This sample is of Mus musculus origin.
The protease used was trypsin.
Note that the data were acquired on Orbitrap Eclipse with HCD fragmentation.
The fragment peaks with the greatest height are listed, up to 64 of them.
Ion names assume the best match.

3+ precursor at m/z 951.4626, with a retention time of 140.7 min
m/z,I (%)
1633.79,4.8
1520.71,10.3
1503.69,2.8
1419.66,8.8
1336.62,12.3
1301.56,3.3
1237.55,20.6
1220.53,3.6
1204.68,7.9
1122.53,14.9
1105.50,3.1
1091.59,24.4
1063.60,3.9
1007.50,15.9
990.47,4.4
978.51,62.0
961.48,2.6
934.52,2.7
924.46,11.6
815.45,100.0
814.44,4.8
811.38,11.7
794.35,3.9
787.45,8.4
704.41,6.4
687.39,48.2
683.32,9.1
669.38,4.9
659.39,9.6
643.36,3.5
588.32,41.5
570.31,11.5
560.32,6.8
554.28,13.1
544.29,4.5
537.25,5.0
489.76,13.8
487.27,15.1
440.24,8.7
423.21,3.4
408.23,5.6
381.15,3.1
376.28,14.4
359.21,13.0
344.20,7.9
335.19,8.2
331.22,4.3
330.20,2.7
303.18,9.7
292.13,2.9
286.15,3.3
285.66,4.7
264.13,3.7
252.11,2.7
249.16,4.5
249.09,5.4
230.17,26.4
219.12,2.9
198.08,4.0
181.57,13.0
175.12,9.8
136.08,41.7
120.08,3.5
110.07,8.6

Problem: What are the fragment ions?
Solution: y1 = 175.12, y2 = 303.18, y3 = 440.24, y4 = 554.28, y5 = 683.32, y6 = 811.38, y7 = 924.46, y10 = 1301.56, b1 = 359.21, b2 = 487.27, b3 = 588.32, b4 = 687.39, b5 = 815.45, b6 = 978.51, b7 = 1091.59, b8 = 1204.68, y2-NH3 = 286.15, y3-NH3 = 423.21, y4-NH3 = 537.25, y6-NH3 = 794.35, y8-CH4SO = 1007.50, y9-CH4SO = 1122.53, y10-CH4SO = 1237.55, y11-CH4SO = 1336.62, b3-H2O = 570.31, b4-H2O = 669.38, b6-NH3 = 961.48, a1 = 331.22, a3 = 560.32, a4 = 659.39, a5 = 787.45, a7 = 1063.60, int TM[Oxidation] = 249.09, int NH = 252.11, int QY-CO = 264.13, int QY = 292.13, int ENH = 381.15, imm(H) = 110.07, imm(Y) = 136.08, cleaved tag = 230.17

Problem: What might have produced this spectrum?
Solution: [TMT6plex]-EQTVQYILTM[Oxidation]VDDM[Oxidation]LQENHQR, 99%

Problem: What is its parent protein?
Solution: V-type proton ATPase subunit H (Atp6v1h, Q8BVE3), residues 87 to 107.

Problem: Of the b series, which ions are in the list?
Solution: b1, b2, b3, b4, b5, b6, b7 and b8.